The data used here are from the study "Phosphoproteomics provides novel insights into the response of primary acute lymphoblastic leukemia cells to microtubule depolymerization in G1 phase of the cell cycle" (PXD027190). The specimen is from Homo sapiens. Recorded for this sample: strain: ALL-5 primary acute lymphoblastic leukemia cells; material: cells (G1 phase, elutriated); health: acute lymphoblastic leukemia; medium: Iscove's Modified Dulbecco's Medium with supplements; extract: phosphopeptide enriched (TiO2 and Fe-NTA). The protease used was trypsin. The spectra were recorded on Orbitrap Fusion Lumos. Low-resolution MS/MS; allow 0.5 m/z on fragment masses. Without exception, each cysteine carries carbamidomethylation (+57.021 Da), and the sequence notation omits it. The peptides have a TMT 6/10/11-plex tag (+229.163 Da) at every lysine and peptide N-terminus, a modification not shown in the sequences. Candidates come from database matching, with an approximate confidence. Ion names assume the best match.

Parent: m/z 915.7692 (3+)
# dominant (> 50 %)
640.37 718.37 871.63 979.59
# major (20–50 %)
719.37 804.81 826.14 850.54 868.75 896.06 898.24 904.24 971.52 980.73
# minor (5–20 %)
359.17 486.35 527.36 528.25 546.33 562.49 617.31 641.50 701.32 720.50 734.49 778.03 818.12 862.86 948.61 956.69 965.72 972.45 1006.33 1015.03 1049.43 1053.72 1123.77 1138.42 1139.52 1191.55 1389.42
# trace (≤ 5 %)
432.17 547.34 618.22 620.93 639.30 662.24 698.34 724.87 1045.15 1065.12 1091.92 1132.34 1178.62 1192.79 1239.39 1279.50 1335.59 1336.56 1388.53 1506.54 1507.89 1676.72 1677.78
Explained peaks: y4 at 432.17, y5 at 546.33, y6 at 617.31, y7 at 718.37, y10 at 971.52, y10^2+ at 486.35, y11 at 1138.42, y15^2+ at 734.49, y16^2+ at 778.03, y19^2+ at 948.61, y21^2+ at 1053.72, b1 at 359.17, b3 at 527.36, b4 at 640.37, b6 at 850.54, b7 at 979.59, b9 at 1191.55, b14^2+ at 804.81, b19^2+ at 1065.12, y7-17 at 701.32, b18-98^2+ at 965.72, y5 iso1 at 547.34, y6 iso1 at 618.22, b4 iso1 at 641.50, y7 iso1 at 719.37, y10 iso1 at 972.45, b7 iso1 at 980.73, y11 iso1 at 1139.52
Suggested sequence: EPALPLEPDSGGNTS[+79.9663]PGVTANGEAR (confidence 98%)
Chemical formula: C109[13C]4H183N31[15N]O45P; Theoretical neutral mass: 2744.2857 Da; Mass error: +0.0 ppm; Backbone bonds with an ion: 13 of 24; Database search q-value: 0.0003; Protein's organism: Homo sapiens; Order not shown by the fragments: P2-A3, P5-L6, P8-D9, G11-T14, P16-V18, G22-R25